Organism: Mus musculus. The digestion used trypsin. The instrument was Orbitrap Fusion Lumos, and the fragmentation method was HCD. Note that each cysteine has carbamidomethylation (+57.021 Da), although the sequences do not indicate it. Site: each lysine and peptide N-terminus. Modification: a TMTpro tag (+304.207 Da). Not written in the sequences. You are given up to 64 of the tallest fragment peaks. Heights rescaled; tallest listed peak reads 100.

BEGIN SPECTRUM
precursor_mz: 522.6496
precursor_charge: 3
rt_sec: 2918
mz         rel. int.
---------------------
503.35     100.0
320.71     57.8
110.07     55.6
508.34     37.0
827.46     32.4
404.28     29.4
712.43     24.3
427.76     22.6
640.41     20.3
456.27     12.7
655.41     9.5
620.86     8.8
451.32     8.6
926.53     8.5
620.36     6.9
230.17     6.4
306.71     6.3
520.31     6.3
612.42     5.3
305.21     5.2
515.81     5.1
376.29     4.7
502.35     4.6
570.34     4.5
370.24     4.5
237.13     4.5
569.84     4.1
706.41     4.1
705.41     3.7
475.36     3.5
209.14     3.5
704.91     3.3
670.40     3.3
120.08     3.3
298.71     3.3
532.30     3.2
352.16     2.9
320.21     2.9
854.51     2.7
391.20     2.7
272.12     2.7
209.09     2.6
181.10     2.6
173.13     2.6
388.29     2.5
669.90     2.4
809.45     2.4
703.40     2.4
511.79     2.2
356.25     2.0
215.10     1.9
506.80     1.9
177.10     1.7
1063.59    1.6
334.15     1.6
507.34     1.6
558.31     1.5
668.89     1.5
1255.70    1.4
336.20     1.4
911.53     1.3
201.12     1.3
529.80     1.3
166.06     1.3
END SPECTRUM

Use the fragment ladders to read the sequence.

With a charge of 3+, the precursor at m/z 522.6496 amounts to 1564.927 Da as a neutral molecule.

Start at 19.018 (water plus a proton) and follow the y series from the C-terminus:
y1 451.32: +432.30 = K(+304.21)
y2 508.34: +57.02 = G
y3 655.41: +147.07 = F
y4 712.43: +57.02 = G
y5 827.46: +115.03 = a gap consistent with D
y6 926.53: +99.07 = V
y7 1063.59: +137.06 = H
The gap from the last y ion to the whole peptide (MH+) is 502.34, which corresponds to a gap consistent with V + V, after taking off the terminal +304.21

b series (read from the N-terminus; start 1.007, a proton):
b1 404.28: +403.27 = V with the terminal +304.21
b2 503.35: +99.07 = V
b3 640.41: +137.06 = H
b5 854.51: +214.10 = a gap (could be D + V, in either order)
b6 911.53: +57.02 = G
End of the b ladder to MH+ - H2O: 636.39 = an unread stretch

These singly charged ions give only part of the sequence: VVHV<115.03>GFGK.

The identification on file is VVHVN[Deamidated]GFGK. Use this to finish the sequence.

115.03 Da is N[Deamidated], whose residues add up to 115.027.
Whole peptide: calculated 1564.922 Da, measured 1564.927.

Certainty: very strong
What each peak is:
110.07 immonium H
120.08 immonium F
209.14 int(VH-CO)
215.10 int(VN[Deamidated])
237.13 int(VH)
272.12 int(VN[Deamidated]G)
305.21 intact tag
320.71 b3++
336.20 int(VHV)
352.16 int(HVN[Deamidated])
370.24 b4++
376.29 a1
404.28 b1
427.76 b5++
451.32 y1
456.27 b6++
475.36 a2
503.35 b2
508.34 y2
529.80 b7++
532.30 y7++
558.31 b8++
612.42 a3
640.41 b3
655.41 y3
712.43 y4
827.46 y5
854.51 b5
911.53 b6
926.53 y6
1063.59 y7